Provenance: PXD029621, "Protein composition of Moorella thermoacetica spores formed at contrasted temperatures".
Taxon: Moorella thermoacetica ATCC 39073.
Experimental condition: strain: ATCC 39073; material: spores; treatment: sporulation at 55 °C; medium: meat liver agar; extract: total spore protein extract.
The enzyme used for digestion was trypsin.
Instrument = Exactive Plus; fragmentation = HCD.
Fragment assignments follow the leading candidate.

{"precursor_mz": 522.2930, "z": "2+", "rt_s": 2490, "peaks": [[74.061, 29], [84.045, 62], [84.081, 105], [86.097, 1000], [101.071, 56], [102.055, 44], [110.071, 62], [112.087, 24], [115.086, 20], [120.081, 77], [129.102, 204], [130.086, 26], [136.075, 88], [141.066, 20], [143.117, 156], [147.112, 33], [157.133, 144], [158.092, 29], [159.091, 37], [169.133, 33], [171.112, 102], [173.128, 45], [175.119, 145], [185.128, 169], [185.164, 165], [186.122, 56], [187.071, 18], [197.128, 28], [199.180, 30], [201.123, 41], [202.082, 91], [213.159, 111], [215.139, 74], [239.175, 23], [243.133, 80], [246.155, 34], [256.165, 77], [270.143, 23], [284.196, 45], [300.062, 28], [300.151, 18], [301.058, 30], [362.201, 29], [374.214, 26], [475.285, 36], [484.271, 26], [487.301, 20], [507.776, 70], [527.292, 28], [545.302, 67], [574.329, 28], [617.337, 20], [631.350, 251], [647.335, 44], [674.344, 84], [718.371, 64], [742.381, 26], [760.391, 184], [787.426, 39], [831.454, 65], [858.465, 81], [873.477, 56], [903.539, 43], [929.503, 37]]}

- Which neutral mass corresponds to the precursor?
  1042.571 Da, obtained as 2 × (m/z − 1.00728).

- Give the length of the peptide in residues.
  Its length is 10 residues.

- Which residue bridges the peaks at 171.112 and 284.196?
  It works out to 113.084, which fits leucine or isoleucine (L/I) (residue mass 113.084).

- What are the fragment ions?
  {"y1 +R": 175.119, "y2 +A": 246.155, "y3 +Q": 374.214, "y4 +L": 487.301, "y5 +S": 574.329, "y6 +G": 631.350, "y7 +E": 760.391, "y8 +L": 873.477, "b2 +GL": 171.112, "b3 +L": 284.196, "y1-NH3": 158.092, "y7-H2O": 742.381, "a2": 143.117, "int. SL-CO": 173.128, "int. EG": 187.071, "int. SL": 201.123, "int. LE-CO": 215.139, "int. LE": 243.133, "imm E-H2O": 84.045, "imm L/I": 86.097, "imm Q": 101.071, "imm E": 102.055, "imm R-NH3": 112.087}

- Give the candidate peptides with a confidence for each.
  GLLEGSLQAR (0.90)

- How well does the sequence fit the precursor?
  The deviation from the calculated m/z of 522.2958 is -5.4 ppm.